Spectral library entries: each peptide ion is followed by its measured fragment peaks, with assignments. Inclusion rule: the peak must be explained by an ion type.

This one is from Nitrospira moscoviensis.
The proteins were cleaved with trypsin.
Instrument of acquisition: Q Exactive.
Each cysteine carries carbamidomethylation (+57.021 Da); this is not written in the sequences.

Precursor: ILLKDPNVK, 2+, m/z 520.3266
72.081 | 25% [immonium V]
84.081 | 13% [immonium K-NH3]
86.097 | 100% [immonium L/I]
87.055 | 4% [immonium N]
129.102 | 39% [y1-H2O+]
130.086 | 9% [y1-NH3+]
147.112 | 14% [y1+]
199.179 | 48% [a2+]
212.102 | 8% [int. PN]
227.174 | 32% [b2+]
242.185 | 5% [int. LK]
246.180 | 6% [y2+]
311.170 | 8% [int. PNV]
357.211 | 7% [int. LKD]
360.222 | 3% [y3+]
407.243 | 6% [y7++]
426.195 | 5% [int. DPNV]
440.248 | 4% [y4-NH3+]
457.275 | 48% [y4+]
463.785 | 9% [y8++]
554.294 | 4% [y5-H2O+]
572.300 | 11% [y5+]
583.380 | 5% [b5+]
700.395 | 12% [y6+]
794.467 | 4% [b7+]
813.477 | 17% [y7+]
Probability correct: 99%

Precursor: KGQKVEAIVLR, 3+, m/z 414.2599
86.097 | 100% [immonium L/I]
158.091 | 17% [y1-NH3+]
175.118 | 60% [y1+]
288.201 | 20% [y2+]
296.172 | 16% [b3-H2O+]
314.175 | 13% [b3+]
387.269 | 31% [y3+]
500.348 | 28% [y4+]
571.387 | 36% [y5+]
700.430 | 30% [y6+]
799.492 | 12% [y7+]
Probability correct: 99%